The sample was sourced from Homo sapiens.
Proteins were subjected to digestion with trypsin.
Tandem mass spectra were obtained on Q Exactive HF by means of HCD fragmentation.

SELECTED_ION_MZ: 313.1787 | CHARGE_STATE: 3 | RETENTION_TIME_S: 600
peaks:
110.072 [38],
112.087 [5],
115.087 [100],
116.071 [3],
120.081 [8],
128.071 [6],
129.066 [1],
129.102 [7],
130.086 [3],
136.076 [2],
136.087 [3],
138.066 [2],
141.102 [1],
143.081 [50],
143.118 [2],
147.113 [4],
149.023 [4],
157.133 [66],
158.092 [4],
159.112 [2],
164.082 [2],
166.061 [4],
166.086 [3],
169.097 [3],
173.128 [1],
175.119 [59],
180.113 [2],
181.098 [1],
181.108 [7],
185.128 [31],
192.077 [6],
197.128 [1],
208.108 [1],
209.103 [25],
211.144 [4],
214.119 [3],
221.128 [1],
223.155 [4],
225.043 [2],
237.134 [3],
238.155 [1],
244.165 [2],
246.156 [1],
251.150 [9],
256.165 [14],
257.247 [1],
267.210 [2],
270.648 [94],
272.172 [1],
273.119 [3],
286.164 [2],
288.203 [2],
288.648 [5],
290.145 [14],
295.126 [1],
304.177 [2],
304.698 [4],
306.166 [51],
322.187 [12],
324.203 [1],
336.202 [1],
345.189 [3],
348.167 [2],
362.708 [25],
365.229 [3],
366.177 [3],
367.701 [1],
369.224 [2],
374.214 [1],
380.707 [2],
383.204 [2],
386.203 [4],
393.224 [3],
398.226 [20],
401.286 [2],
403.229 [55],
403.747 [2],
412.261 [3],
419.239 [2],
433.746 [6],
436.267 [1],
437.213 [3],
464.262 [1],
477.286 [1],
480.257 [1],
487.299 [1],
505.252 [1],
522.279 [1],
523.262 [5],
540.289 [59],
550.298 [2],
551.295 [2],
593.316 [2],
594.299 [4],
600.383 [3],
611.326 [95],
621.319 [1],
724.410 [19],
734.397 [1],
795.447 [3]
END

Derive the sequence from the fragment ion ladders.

The precursor at m/z 313.1787 with charge 3+ has a neutral mass of 936.514 Da.

y ladder, starting at 19.018 for water plus a proton, read from the C-terminus:
y1 175.119: +156.101 = R
y2 290.145: +115.026 = D
y3 403.229: +113.084 = L/I
y4 540.289: +137.060 = H
y5 611.326: +71.037 = A
y6 724.410: +113.084 = L/I
y7 795.447: +71.037 = A
The last y ion falls 142.07 short of MH+, which corresponds to possibly A + A

b fragments, read from the N-terminus, starting with one proton (1.007):
b2 143.081: +142.074 = possibly A + A
b3 214.119: +71.038 = A

From these steps alone: [142.074 Da]ALAHLDR. L stands for leucine or isoleucine, which have the same mass.

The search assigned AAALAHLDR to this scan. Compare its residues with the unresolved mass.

- AA: calculated 142.074, observed 142.074
Its calculated mass is 936.514 Da, and the precursor gives 936.514.

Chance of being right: 99%
Fragment annotation: imm. H = 110.072, imm. R-NH3 = 112.087, a2 = 115.087, b2 = 143.081, AL-CO internal = 157.133, y1-NH3 = 158.092, y1 = 175.119, AH-CO internal = 181.108, AL internal = 185.128, AH internal = 209.103, b3 = 214.119, HL-CO internal = 223.155, HL internal = 251.150, AAL internal = 256.165, y4++ = 270.648, y2-NH3 = 273.119, y2 = 290.145, y5++ = 306.166, LAH internal = 322.187, y6++ = 362.708, HLD internal = 366.177, y3-NH3 = 386.203, ALAH internal = 393.224, y7++ = 398.226, y3 = 403.229, y8++ = 433.746, AHLD internal = 437.213, y4-H2O = 522.279, y4-NH3 = 523.262, y4 = 540.289, y5-H2O = 593.316, y5-NH3 = 594.299, y5 = 611.326, y6 = 724.410, y7 = 795.447